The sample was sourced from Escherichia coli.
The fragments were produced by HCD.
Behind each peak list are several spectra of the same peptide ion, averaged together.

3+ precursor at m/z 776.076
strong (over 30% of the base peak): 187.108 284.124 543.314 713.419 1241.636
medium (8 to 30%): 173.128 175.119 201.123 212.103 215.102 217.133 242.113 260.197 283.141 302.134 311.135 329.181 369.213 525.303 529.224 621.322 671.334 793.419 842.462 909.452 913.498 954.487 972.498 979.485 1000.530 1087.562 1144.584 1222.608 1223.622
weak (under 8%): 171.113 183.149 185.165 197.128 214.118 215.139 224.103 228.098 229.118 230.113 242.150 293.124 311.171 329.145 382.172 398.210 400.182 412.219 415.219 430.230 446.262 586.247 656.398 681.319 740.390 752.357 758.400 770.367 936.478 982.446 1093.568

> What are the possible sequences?
1. DVSLQGSTLALPGSSAEGLPGEIK	99%

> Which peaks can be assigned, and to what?
260.197 [y2]; 446.262 [y4]; 543.314 [y5]; 656.398 [y6]; 713.419 [y7]; 842.462 [y8]; 913.498 [y9]; 1000.530 [y10]; 1087.562 [y11]; 1144.584 [y12]; 1241.636 [y13]; 621.322 [y13^2+]; 215.102 [b2]; 302.134 [b3]; 415.219 [b4]; 972.498 [b10]; 525.303 [y5-18]; 1223.622 [y13-18]; 284.124 [b3-18]; 770.367 [b8-18]; 954.487 [b10-18]; 187.108 [a2]; 171.113 [internal GL]; 173.128 [internal SL-28]; 197.128 [internal TL-18]; 201.123 [internal SL]; 215.139 [internal TL]; 224.103 [internal PGS-18]; 242.113 [internal PGS]; 242.150 [internal LQ]; 311.171 [internal SLQ-18]; 329.145 [internal PGSS]; 329.181 [internal SLQ]; 400.182 [internal PGSSA]; 529.224 [internal PGSSAE]

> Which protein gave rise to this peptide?
Regulatory ATPase RavA (ravA, P31473), residues 424 to 447.

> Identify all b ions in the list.
b2, b3, b4 and b10.

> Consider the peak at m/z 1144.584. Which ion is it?
Peak at m/z 1144.584, assigned y12: the last 12 residues (GSSAEGLPGEIK), charge 1+.

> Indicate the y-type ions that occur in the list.
y2, y4, y5, y6, y7, y8, y9, y10, y11, y12 and y13.